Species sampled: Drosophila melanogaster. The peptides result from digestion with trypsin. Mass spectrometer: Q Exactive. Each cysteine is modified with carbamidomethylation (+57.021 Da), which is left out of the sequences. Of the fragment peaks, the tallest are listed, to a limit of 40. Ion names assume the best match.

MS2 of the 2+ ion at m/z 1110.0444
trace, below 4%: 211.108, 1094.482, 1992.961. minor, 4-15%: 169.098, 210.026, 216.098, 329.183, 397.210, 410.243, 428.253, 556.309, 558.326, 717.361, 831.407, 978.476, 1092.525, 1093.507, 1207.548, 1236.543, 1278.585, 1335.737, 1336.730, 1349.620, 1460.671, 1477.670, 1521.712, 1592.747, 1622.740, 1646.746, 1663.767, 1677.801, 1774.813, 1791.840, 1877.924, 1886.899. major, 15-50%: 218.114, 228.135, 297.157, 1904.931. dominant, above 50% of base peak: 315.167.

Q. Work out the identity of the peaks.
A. 218.114 y2 +AQ; 1521.712 y13; 1592.747 y14 +A; 228.135 b2 +VQ; 315.167 b3 +S; 428.253 b4 +I; 556.309 b5 +Q; 1663.767 b15; 1791.840 b16 +K; 1904.931 b17 +I; 1646.746 y15-NH3; 211.108 b2-NH3; 297.157 b3-H2O; 410.243 b4-H2O; 1774.813 b16-NH3; 1886.899 b17-H2O; 169.098 int(PA); 216.098 int(QS); 329.183 int(QSI)

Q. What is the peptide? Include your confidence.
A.
1. VQSIQAANDFNSCLDKIPAQ (confidence 0.98)

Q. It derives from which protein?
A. FI10917p (CG5084-RA, B9EQW8), residues 174 to 193; it is shared, with other genes numbering 2.